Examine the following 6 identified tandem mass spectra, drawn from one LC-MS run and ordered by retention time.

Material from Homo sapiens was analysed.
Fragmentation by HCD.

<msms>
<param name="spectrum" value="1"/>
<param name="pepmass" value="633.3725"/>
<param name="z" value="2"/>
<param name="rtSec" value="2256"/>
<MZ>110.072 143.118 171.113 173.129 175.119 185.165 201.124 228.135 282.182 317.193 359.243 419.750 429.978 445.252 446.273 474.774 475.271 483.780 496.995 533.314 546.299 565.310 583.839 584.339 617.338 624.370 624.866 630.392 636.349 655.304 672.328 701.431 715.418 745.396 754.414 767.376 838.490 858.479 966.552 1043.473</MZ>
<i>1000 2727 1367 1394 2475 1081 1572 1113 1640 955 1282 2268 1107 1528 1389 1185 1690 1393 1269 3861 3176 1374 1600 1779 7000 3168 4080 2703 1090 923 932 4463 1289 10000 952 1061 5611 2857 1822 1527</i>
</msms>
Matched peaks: 175.119 y1 | 359.243 y3 | 446.273 y4 | 630.392 y6 | 701.431 y7 | 838.490 y8 | 419.750 y8++ | 966.552 y9 | 483.780 y9++ | 533.314 y10++ | 583.839 y11++ | 201.124 b2 | 565.310 b5 | 636.349 b6 | 474.774 y9-H2O++ | 475.271 y9-NH3++ | 282.182 b3-H2O | 445.252 b9-H2O++ | 173.129 a2 | 624.370 precursor-H2O++ | 624.866 precursor-NH3++ | 228.135 int. VQ | 110.072 imm H | 584.339 y11++ M+1
Putative peptide: VTVQHAALSALR
Match probability: 99%
Alternatives: none

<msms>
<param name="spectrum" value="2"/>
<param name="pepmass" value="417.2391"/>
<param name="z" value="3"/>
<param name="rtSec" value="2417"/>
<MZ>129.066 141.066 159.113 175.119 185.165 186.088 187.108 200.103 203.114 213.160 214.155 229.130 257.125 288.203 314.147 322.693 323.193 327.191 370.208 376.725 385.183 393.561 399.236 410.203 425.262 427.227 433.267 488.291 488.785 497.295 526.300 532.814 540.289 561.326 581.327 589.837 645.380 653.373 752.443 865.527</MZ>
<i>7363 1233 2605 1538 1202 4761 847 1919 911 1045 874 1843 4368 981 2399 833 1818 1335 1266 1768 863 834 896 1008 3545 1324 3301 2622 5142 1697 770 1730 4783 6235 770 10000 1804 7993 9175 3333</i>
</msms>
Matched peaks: 175.119 y1 | 288.203 y2 | 425.262 y3 | 540.289 y4 | 653.373 y5 | 327.191 y5++ | 752.443 y6 | 376.725 y6++ | 865.527 y7 | 433.267 y7++ | 497.295 y8++ | 532.814 y9++ | 561.326 y10++ | 589.837 y11++ | 393.561 y11+++ | 129.066 b2 | 186.088 b3 | 257.125 b4 | 385.183 b5 | 488.291 y8-H2O++ | 488.785 y8-NH3++ | 581.327 y11-NH3++ | 229.130 a4 | 185.165 int. IV-CO | 200.103 int. AQ | 213.160 int. IV | 314.147 int. GGAQ | 370.208 int. GAQI
Putative peptide: AGGAQIVIDHLR
Match probability: 99%
Alternatives: none

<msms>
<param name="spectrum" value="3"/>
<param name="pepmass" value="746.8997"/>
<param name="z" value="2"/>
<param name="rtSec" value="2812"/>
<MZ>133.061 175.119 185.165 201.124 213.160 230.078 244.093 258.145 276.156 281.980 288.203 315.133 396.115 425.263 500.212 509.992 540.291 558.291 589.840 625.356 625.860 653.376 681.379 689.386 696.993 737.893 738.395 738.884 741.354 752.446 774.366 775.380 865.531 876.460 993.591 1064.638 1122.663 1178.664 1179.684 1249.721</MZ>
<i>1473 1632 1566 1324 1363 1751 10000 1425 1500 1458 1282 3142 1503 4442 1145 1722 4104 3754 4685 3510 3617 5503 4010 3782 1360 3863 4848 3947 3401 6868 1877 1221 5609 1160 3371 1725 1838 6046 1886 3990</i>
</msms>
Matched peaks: 175.119 y1 | 288.203 y2 | 425.263 y3 | 540.291 y4 | 653.376 y5 | 752.446 y6 | 865.531 y7 | 993.591 y8 | 1064.638 y9 | 1178.664 y11 | 589.840 y11++ | 1249.721 y12 | 625.356 y12++ | 689.386 y13++ | 244.093 b2 | 315.133 b3 | 500.212 b6 | 741.354 b8 | 737.893 precursor-H2O++ | 738.395 precursor-NH3++ | 185.165 int. IV-CO | 213.160 int. IV | 625.860 y12++ M+1
Putative peptide: DQAGGAQIVIDHLR
Match probability: 99%
Alternatives: none

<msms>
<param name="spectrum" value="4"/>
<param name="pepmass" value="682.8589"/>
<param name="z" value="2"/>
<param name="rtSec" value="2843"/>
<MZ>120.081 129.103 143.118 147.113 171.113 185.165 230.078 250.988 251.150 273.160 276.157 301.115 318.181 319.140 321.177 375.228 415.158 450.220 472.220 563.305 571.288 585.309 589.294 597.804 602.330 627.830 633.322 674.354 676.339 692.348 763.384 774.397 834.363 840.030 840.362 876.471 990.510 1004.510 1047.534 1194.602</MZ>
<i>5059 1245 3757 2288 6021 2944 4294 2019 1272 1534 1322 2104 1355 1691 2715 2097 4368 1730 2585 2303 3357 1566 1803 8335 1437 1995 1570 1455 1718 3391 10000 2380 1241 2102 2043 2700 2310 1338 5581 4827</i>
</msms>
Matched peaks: 147.113 y1 | 321.177 y3 | 450.220 y4 | 563.305 y5 | 692.348 y6 | 763.384 y7 | 876.471 y8 | 990.510 y9 | 1047.534 y10 | 1194.602 y11 | 597.804 y11++ | 633.322 y12++ | 171.113 b2 | 318.181 b3 | 602.330 b6 | 129.103 y1-H2O | 589.294 y11-NH3++ | 472.220 b5-NH3 | 585.309 b6-NH3 | 143.118 a2 | 319.140 int. FGN | 120.081 imm F
Putative peptide: VAFGNLAELESSK
Match probability: 99%
Alternatives: none

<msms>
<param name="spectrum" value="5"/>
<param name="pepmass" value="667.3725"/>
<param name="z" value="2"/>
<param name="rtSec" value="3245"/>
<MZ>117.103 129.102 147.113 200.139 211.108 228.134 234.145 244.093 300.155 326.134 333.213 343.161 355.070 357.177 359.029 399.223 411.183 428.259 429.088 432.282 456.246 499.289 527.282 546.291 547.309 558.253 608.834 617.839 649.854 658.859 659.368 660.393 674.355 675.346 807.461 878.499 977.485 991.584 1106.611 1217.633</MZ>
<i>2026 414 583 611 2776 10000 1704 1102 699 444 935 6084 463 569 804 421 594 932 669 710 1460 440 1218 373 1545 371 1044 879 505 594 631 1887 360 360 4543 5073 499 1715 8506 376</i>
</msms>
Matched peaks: 147.113 y1 | 234.145 y2 | 333.213 y3 | 432.282 y4 | 547.309 y5 | 660.393 y6 | 807.461 y7 | 878.499 y8 | 991.584 y9 | 1106.611 y10 | 617.839 y11++ | 228.134 b2 | 343.161 b3 | 456.246 b4 | 527.282 b5 | 674.355 b6 | 129.102 y1-H2O | 1217.633 y11-NH3 | 608.834 y11-H2O++ | 211.108 b2-NH3 | 326.134 b3-NH3 | 200.139 a2 | 499.289 a5 | 658.859 precursor-NH3++ | 244.093 int. QD | 300.155 int. DLA | 357.177 int. QDL
Putative peptide: VQDLAFLDVVSK
Match probability: 99%
Alternatives: none

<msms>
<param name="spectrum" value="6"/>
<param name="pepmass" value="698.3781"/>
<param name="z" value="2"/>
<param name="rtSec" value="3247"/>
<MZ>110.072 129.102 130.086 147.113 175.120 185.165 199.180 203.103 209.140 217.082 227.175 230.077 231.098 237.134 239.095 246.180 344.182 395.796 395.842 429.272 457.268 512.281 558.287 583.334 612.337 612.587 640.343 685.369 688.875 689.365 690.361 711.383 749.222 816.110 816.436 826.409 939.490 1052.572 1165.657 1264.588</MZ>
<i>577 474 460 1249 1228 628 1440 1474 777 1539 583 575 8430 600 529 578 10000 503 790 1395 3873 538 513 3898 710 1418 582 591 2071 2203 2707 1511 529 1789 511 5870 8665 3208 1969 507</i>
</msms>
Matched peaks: 147.113 y1 | 246.180 y2 | 512.281 y4 | 640.343 y5 | 711.383 y6 | 826.409 y7 | 939.490 y8 | 1052.572 y9 | 1165.657 y10 | 583.334 y10++ | 231.098 b2 | 344.182 b3 | 457.268 b4 | 685.369 b6 | 129.102 y1-H2O | 130.086 y1-NH3 | 203.103 a2 | 429.272 a4 | 689.365 precursor-H2O++ | 199.180 int. LI-CO | 209.140 int. HV-CO | 227.175 int. LI | 237.134 int. HV | 110.072 imm H
Putative peptide: TELILDAQEHVK
Match probability: 99%
Alternatives: none